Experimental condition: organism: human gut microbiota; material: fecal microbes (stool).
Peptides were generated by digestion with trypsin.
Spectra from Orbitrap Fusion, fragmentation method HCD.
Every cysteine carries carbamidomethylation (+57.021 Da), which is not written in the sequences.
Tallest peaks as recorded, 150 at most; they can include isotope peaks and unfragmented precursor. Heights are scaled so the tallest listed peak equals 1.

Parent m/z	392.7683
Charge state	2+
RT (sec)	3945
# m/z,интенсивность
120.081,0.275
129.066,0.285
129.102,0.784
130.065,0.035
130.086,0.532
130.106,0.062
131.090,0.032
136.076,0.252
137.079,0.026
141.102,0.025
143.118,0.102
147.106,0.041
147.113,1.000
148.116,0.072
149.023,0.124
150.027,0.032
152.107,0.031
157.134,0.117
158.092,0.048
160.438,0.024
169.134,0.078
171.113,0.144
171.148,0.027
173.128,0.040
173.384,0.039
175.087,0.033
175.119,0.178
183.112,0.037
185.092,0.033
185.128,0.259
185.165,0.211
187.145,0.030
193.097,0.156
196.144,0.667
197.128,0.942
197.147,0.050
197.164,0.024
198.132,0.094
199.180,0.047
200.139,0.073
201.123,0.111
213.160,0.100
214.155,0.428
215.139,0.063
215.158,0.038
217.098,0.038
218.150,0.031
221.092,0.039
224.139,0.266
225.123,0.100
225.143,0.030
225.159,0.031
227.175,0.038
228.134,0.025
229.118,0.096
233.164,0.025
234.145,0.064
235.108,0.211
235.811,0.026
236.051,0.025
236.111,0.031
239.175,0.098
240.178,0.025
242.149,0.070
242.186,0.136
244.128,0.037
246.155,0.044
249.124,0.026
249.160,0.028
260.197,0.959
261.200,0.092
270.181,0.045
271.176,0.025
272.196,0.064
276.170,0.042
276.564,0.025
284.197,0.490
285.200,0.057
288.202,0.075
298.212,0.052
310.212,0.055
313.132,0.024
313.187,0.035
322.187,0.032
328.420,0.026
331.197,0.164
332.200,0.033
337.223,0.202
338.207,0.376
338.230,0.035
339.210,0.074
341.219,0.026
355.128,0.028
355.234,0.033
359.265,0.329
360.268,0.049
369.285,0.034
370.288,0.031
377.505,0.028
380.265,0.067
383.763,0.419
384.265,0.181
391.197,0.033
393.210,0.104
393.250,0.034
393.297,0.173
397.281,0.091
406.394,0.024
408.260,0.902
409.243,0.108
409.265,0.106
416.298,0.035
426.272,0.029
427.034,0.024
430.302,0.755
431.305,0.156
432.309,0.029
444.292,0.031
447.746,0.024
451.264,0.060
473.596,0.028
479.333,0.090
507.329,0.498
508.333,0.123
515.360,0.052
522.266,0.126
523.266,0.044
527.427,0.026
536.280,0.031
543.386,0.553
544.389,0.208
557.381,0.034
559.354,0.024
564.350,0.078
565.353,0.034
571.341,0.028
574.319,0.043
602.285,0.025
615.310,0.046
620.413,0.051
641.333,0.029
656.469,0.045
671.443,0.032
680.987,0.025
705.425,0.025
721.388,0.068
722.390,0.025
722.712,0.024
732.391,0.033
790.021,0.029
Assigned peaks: {"147.113": "y1", "260.197": "y2", "408.260": "b4-H2O", "129.102": "y1-H2O", "430.302": "y4", "543.386": "y5", "130.086": "y1-NH3", "507.329": "b5-H2O", "284.197": "int. LAV", "214.155": "a2", "383.763": "p-H2O++", "338.207": "b3-NH3", "359.265": "y3", "224.139": "b2-H2O", "185.128": "int. LA", "185.165": "int. VL-CO", "544.389": "y5 M+1", "337.223": "b3-H2O", "384.265": "p-H2O++ M+1", "431.305": "y4 M+1", "171.113": "int. AV", "242.186": "y2-H2O", "508.333": "b5-H2O M+1", "157.134": "int. LA-CO", "409.243": "b4-NH3", "409.265": "b4-H2O M+1", "143.118": "int. AV-CO", "213.160": "int. VL", "225.123": "b2-NH3", "261.200": "y2 M+1", "397.281": "int. ILAV", "339.210": "b3-NH3 M+1", "148.116": "y1 M+1", "242.149": "b2", "272.196": "y5++", "130.106": "y1-H2O M+1", "285.200": "int. LAV M+1", "298.212": "int. ILA", "620.413": "b6-H2O", "360.268": "y3 M+1", "199.180": "int. IL-CO", "656.469": "y6", "215.158": "a2 M+1", "227.175": "int. IL", "338.230": "b3-H2O M+1", "355.234": "b3", "131.090": "y1-NH3 M+1", "225.143": "b2-H2O M+1", "426.272": "b4", "432.309": "y4 M+2"}
Likeliest peptide: QILAVLK
P(correct): 99%
Calculated mass: 783.5218 Da
Error: +0.3 ppm
Share of listed intensity explained: 62%
Cleavages seen: 6 of 6
Observed mass: 783.522 Da
Order taken from the database: none